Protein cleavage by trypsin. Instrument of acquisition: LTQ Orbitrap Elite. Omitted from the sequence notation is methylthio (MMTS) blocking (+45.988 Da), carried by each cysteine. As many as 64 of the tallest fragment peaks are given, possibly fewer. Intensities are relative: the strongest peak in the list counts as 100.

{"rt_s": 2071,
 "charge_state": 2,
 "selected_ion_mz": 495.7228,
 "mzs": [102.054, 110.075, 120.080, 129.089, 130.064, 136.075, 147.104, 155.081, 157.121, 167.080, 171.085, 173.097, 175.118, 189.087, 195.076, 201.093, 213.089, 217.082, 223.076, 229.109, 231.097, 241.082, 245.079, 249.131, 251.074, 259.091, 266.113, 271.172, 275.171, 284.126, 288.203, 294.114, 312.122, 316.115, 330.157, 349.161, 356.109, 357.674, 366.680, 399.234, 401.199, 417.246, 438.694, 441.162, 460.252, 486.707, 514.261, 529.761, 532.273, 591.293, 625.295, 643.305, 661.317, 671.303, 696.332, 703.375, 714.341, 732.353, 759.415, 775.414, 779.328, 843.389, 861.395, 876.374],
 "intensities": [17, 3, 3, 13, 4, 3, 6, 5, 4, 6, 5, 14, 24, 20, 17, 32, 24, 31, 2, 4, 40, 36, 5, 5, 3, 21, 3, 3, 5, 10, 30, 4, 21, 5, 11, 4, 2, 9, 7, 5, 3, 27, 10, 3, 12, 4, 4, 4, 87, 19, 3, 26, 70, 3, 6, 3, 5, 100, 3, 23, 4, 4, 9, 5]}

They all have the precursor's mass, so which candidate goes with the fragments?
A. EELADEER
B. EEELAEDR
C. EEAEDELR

The answer is C. b and y ion matches: 5 for A, 5 for B and 9 for C.

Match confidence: almost certain
Assigned peaks: 102.05 (a1+), 175.12 (y1+), 217.08 (int ED-CO), 231.10 (a2+), 241.08 (b2-H2O+), 245.08 (int ED), 259.09 (b2+), 288.20 (y2+), 312.12 (b3-H2O+), 316.12 (int AED), 357.67 (y6-H2O++), 366.68 (y6++), 399.23 (y3-H2O+), 417.25 (y3+), 441.16 (b4-H2O+), 514.26 (y4-H2O+), 532.27 (y4+), 643.31 (y5-H2O+), 661.32 (y5+), 714.34 (y6-H2O+), 732.35 (y6+), 843.39 (y7-H2O+), 861.40 (y7+)